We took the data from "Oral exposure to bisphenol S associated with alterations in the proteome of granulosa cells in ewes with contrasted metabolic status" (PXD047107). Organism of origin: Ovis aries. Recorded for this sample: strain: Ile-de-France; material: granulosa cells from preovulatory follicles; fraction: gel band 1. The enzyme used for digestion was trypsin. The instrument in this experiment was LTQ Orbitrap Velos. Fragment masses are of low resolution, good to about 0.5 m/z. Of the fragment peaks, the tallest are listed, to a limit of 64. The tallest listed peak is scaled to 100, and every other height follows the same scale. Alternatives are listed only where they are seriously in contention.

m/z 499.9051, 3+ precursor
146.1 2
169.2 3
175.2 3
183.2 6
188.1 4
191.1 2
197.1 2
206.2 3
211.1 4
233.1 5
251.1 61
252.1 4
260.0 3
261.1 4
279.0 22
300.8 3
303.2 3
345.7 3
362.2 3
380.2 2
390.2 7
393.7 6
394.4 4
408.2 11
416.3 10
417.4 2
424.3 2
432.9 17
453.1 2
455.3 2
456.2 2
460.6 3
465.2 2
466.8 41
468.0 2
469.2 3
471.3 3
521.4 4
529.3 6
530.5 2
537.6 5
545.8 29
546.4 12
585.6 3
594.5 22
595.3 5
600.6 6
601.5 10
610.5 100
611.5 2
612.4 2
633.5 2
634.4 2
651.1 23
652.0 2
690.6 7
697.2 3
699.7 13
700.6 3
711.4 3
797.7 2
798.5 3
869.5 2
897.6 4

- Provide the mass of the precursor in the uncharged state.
  1496.693 Da, found by subtracting 1.00728 from the m/z and multiplying the difference by 3.

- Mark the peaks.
  303.2 is y2 +RK | 345.7 is y6++ | 432.9 is y7++ +C[Propionamide] | 545.8 is y9++ +LL | 610.5 is y10++ +E | 279.0 is b2 +DY | 408.2 is b3 +E | 521.4 is b4 +L | 634.4 is b5 +L | 601.5 is y10-H2O++ | 390.2 is b3-H2O | 251.1 is a2

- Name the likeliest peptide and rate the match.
    DYELLC[Propionamide]GDNTRK | probable

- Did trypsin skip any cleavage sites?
  1 left uncut: after R11.

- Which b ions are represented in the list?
  b2, b3, b4 and b5.